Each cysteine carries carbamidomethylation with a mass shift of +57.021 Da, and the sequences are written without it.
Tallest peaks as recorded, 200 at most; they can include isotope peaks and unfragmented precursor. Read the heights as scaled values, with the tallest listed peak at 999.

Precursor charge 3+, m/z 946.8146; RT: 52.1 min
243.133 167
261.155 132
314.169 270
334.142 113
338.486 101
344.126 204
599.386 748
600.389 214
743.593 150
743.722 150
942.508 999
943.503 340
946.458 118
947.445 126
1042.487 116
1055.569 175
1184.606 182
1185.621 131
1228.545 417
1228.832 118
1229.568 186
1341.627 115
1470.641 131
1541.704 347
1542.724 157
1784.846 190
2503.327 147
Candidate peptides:
1. IREYFGEFGEIEAIELPMDPKLNK: 0.90
PTMs: none; Chemical formula: C130H200N30O39S; Theoretical neutral mass: 2837.4310 Da; Intensity explained: 71%; Bonds covered: 9 of 23; Protein match: Heterogeneous nuclear ribonucleoprotein A/B (HNRNPAB, Q99729); Location: 170-193; Organism: Homo sapiens; Neutral mass: 2837.422 Da
Peak assignments:
y8 942.51
y5 599.39
b10 1228.55
b13 1541.70
y8 isotope 943.50
int. IEA 314.17
y5 isotope 600.39
int. PMD 344.13
y10 1184.61
y9 1055.57
int. EI 243.13
y2 261.16
b8 1042.49
b11 1341.63

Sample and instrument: The sample is from Homo sapiens. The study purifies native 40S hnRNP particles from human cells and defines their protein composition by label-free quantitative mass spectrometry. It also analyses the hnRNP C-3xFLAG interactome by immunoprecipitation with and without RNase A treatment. The proteins underwent trypsin digestion.